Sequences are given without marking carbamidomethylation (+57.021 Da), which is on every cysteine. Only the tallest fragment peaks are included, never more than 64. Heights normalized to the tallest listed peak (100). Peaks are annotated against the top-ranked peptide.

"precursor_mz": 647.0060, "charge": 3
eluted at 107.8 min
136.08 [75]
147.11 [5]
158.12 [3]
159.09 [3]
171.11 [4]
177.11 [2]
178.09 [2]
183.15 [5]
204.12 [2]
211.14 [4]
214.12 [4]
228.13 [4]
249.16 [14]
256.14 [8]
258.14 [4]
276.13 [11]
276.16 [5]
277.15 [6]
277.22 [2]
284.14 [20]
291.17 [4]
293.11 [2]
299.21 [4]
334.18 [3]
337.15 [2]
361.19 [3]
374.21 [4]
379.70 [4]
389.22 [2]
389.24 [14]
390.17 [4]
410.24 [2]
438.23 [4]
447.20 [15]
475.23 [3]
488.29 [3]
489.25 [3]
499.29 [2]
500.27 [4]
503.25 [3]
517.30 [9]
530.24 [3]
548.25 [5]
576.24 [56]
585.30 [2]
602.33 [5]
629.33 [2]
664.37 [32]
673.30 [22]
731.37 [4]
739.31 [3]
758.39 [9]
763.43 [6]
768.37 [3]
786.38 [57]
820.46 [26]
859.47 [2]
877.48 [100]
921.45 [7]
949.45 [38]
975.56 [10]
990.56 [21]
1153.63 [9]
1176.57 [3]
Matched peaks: [(147.11, "y1 +K"), (276.16, "y2 +E"), (389.24, "y3 +L"), (517.30, "y4 +Q"), (664.37, "y5 +F"), (763.43, "y6 +V"), (820.46, "y7 +G"), (877.48, "y8 +G"), (990.56, "y9 +L"), (1153.63, "y10 +Y"), (284.14, "b2 +PW"), (447.20, "b3 +Y"), (576.24, "b4 +E"), (673.30, "b5 +P"), (786.38, "b6 +I"), (949.45, "b7 +Y"), (1176.57, "b10 +LGG"), (258.14, "y2-H2O"), (499.29, "y4-H2O"), (500.27, "y4-NH3"), (859.47, "y8-H2O"), (768.37, "b6-H2O"), (256.14, "a2"), (548.25, "a4"), (758.39, "a6"), (921.45, "a7"), (171.11, "internal-LG"), (183.15, "internal-PI-CO"), (211.14, "internal-PI"), (214.12, "internal-GGV"), (228.13, "internal-LGG"), (249.16, "internal-IY-CO"), (276.13, "internal-FQ"), (277.15, "internal-IY"), (293.11, "internal-YE"), (334.18, "internal-YLG"), (361.19, "internal-GGVF"), (374.21, "internal-PIY"), (389.22, "internal-FQL"), (390.17, "internal-YEP"), (488.29, "internal-VFQL"), (503.25, "internal-YEPI"), (136.08, "immonium Y"), (159.09, "immonium W")]
Call: PWYEPIYLGGVFQLEK, firm
Elemental formula: C96H135N19O24
Mass error: +1.8 ppm
Intensity explained: 90%
Bonds covered: 14 of 15
Protein match: Tumor necrosis factor (TNF, P01375)
Position in protein: 189-204
Taxon: Homo sapiens
Neutral mass: 1937.996 Da
Residues whose order the peaks leave open: P1-W2

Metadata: This one is from Homo sapiens. The sample: strain: A549; material: cells; treatment: TNF-alpha; extract: FLAG-TNF receptor complex pull-down, in-gel digestion; method: SILAC labelling; fraction: 7. The protease used was trypsin. MS2 fragmentation method: HCD.